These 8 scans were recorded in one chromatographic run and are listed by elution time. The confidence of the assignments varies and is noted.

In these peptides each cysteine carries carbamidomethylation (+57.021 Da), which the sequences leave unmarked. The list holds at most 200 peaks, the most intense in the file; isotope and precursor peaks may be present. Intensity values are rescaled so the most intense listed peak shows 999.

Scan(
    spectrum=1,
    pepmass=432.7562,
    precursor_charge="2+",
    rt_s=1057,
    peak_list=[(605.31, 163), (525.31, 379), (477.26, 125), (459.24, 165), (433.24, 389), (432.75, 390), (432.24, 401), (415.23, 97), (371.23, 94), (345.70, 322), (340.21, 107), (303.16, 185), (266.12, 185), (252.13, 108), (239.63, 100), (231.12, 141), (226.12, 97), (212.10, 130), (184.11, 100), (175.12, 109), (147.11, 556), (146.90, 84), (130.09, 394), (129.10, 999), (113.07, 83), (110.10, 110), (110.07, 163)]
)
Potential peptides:
1) (+26)-ANKHQIK (90%)
Bonds covered: 5 of 6
Source protein: Large ribosomal subunit protein uL23 (RPL23A, P62750)
Taxon: Homo sapiens
Order taken from the database: A1-N2
Assignments:
129.10 y1-H2O
147.11 y1
130.09 y1-NH3
432.75 precursor(2+)
525.31 y4
303.16 b5(2+)
266.12 internal-HQ
605.31 b5
110.07 immonium H
212.10 b2
477.26 b4
184.11 a2
371.23 y3-NH3

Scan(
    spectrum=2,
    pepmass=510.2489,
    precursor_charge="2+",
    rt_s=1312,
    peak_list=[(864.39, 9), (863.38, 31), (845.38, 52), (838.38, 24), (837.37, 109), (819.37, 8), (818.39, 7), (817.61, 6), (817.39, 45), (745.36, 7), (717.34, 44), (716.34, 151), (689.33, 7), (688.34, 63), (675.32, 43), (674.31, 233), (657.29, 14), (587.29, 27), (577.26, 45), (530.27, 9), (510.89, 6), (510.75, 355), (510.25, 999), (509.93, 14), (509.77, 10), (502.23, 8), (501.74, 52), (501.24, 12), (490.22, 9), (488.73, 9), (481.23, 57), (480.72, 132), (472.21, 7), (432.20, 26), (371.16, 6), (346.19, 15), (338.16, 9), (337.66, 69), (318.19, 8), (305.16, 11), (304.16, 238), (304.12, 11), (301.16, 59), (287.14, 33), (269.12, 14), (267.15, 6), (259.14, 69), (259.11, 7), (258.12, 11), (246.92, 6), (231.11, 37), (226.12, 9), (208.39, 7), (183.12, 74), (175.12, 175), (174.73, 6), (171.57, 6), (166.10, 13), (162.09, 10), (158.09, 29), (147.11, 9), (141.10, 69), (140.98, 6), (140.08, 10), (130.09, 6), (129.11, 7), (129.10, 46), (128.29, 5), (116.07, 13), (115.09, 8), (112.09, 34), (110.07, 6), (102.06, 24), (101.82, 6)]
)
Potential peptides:
1) (+26)-RYPSGEER (90%)
Bonds covered: 7 of 7
Source protein: NADH dehydrogenase [ubiquinone] iron-sulfur protein 8, mitochondrial (NDUFS8, O00217)
Taxon: Homo sapiens
Order taken from the database: none
Assignments:
510.25 precursor(2+)
510.75 precursor(2+)+i
304.16 y2
674.31 y6
175.12 y1
716.34 b6
837.37 y7
183.12 b1
337.66 y6(2+)
688.34 a6
501.74 precursor-NH3(2+)
845.38 b7
577.26 y5
817.39 a7
717.34 b6+i
675.32 y6+i
112.09 immonium R-NH3
287.14 y2-NH3
158.09 y1-NH3
587.29 b5
838.38 y7+i
102.06 immonium E
346.19 b2
657.29 y6-NH3
501.24 precursor-H2O(2+)
305.16 y2+i
490.22 y4
530.27 b4
338.16 y6(2+)+i
819.37 y7-H2O
318.19 a2
818.39 a7+i
129.11 immonium R
472.21 y4-H2O
371.16 internal-PSGE

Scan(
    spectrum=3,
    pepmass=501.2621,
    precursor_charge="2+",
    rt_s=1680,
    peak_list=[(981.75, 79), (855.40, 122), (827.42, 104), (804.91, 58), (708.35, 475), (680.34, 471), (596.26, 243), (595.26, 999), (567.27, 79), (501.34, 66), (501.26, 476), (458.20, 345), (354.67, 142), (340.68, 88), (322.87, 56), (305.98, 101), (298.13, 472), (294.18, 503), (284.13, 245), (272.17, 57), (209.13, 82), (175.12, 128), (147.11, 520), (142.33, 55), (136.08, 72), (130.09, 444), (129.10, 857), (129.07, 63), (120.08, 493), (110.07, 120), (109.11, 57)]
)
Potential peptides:
1) (ac)-GSRDHLFK (80%)
Assignments:
595.26 b5
129.10 y1-H2O
147.11 y1
294.18 y2
120.08 immonium F
501.26 precursor(2+)
708.35 b6
298.13 b5(2+)
680.34 a6
130.09 y1-NH3
458.20 b4
596.26 b5+i
354.67 b6(2+)
855.40 b7
110.07 immonium H
827.42 a7
567.27 a5

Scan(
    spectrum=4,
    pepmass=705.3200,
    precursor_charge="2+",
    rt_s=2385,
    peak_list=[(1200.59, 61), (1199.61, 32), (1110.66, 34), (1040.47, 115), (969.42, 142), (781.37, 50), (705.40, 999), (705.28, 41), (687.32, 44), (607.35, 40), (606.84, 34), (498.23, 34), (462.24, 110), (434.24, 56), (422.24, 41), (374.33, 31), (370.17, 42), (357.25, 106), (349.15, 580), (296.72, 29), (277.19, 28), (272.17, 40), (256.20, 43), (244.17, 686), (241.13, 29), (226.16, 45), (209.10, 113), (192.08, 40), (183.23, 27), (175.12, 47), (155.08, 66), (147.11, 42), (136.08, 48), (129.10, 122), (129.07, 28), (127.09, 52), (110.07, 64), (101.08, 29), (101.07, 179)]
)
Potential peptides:
1) (+26)-GASQAGMTGYGMPR (85%)
Bonds covered: 7 of 13
Order taken from the database: G1-A2, S3-Q4, T8-M12
Assignments:
101.07 immonium Q
969.42 y9
1040.47 y10
155.08 b2
127.09 a2
781.37 y7
136.08 immonium Y
175.12 y1
370.17 b4
272.17 y2
498.23 b6

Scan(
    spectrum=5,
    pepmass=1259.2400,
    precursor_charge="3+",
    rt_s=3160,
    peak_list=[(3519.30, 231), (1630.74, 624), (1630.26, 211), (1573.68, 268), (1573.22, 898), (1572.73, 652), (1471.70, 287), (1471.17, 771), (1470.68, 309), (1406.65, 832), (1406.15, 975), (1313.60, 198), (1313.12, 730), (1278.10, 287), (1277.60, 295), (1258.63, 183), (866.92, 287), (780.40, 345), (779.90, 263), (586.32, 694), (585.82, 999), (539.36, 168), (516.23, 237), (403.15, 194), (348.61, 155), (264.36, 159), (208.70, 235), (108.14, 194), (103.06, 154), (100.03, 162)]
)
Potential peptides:
1) SGEELDGFEGEASSTSMISGASSPYQPTTEPVSQRR isolated at M+1 (90%)
Bonds covered: 10 of 35
Source protein: CKLF-like MARVEL transmembrane domain-containing protein 4 (CMTM4, Q8IZR5)
Taxon: Homo sapiens
Order taken from the database: S1-E4, G7-F8, G10-E11, S13-A21, P24-Q26, P27-R36
Assignments:
585.82 y10(2+)
1406.15 y27(2+)
1573.22 y30(2+)+i
1406.65 y27(2+)+i
1471.17 y28(2+)+i
1313.12 y25(2+)
586.32 y10(2+)+i
1572.73 y30(2+)
780.40 y13(2+)+i
1470.68 y28(2+)
1277.60 y24(2+)
866.92 y15(2+)
1278.10 y24(2+)+i
779.90 y13(2+)
516.23 b5
1630.26 y31(2+)
403.15 b4

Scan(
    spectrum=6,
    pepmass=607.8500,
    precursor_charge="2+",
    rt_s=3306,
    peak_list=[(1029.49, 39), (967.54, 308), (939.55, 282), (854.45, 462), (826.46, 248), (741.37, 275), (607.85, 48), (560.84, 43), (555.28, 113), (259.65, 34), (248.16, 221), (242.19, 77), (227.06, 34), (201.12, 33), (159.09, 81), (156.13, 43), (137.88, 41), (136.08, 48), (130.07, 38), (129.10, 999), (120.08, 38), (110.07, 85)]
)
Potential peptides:
1) (ac)-RNEIWLLKT (70%)
Assignments:
854.45 b6
967.54 b7
741.37 b5
248.16 y2
555.28 b4
159.09 immonium W
242.19 internal-LK
607.85 precursor(2+)

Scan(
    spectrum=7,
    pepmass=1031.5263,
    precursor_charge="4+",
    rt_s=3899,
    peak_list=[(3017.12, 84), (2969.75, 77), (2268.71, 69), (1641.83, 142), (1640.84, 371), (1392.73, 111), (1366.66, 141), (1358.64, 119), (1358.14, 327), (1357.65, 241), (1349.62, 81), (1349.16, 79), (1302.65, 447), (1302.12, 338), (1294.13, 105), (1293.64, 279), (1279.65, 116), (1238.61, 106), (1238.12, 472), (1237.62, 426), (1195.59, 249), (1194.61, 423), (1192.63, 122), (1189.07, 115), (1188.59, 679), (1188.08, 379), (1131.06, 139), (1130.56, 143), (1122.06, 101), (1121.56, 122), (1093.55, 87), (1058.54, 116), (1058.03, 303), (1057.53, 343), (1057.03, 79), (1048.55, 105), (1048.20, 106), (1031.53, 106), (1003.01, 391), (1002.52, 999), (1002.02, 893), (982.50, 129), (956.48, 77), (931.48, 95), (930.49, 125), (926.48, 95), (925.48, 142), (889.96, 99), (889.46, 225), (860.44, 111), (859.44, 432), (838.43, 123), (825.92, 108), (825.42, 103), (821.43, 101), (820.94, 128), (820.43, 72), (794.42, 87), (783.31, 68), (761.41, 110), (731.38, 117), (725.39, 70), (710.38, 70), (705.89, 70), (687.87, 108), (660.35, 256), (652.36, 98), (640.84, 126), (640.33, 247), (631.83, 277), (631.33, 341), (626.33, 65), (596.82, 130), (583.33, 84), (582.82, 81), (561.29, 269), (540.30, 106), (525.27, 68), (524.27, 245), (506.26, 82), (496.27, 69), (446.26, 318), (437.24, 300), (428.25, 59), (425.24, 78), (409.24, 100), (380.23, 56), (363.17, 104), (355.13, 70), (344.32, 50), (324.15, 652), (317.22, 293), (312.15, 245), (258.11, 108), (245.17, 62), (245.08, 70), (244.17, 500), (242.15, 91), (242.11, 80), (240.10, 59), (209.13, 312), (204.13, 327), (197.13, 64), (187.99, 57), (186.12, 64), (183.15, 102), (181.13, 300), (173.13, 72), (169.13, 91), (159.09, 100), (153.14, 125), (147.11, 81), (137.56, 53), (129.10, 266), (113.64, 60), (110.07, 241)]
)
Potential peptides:
1) LDISDLPAVSNPGLTQILVEEMLPNCEVVGVDWAEGLK isolated at M+2 (45%)
2) LDISDLPAVSNPGLTQILVEEMLPN(deam)CEVVGVDWAEGLK isolated at M+1 (10%)
Deamidation and a 13C precursor both add about 1 Da.
Assignments (first sequence):
446.26 y4
317.22 y3
129.10 y1-H2O
1279.65 b13
1392.73 b14
825.42 b8
159.09 immonium W
147.11 y1
956.48 y9-H2O
428.25 y4-H2O

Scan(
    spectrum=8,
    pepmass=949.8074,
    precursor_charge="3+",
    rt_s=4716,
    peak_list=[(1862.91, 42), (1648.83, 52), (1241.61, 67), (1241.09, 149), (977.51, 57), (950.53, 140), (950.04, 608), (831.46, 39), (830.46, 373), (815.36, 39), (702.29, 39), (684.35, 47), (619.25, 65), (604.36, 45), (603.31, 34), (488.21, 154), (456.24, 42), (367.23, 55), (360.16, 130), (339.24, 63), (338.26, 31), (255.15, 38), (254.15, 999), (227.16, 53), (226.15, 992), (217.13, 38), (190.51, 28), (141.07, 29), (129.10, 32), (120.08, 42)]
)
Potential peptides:
1) (+26)-NLIPFDQMTIEDLNEAFPETKLDK (40%)
Assignments:
254.15 b2
226.15 a2
830.46 y7
488.21 internal-PFDQ
1241.09 y21(2+)
360.16 internal-PFD
1241.61 y21(2+)+i
619.25 internal-PFDQM
339.24 a3
977.51 y8
367.23 b3
227.16 a2+i
1648.83 y14
684.35 internal-PETKLD
604.36 y5
120.08 immonium F
456.24 internal-PETK
1862.91 y16
831.46 y7+i
255.15 b2+i
129.10 y1-H2O
141.07 b1

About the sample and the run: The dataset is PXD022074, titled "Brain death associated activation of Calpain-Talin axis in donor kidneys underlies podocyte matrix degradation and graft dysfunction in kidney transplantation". The sample material stems from Homo sapiens. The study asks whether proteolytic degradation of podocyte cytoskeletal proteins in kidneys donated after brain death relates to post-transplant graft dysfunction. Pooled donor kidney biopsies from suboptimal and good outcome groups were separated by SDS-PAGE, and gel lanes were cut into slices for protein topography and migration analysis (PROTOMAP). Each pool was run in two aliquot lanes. Sample conditions: run type: fraction series; material: kidney cortex biopsy, pooled; fraction: gel slice 20. Protease: trypsin. The data come from Q Exactive HF.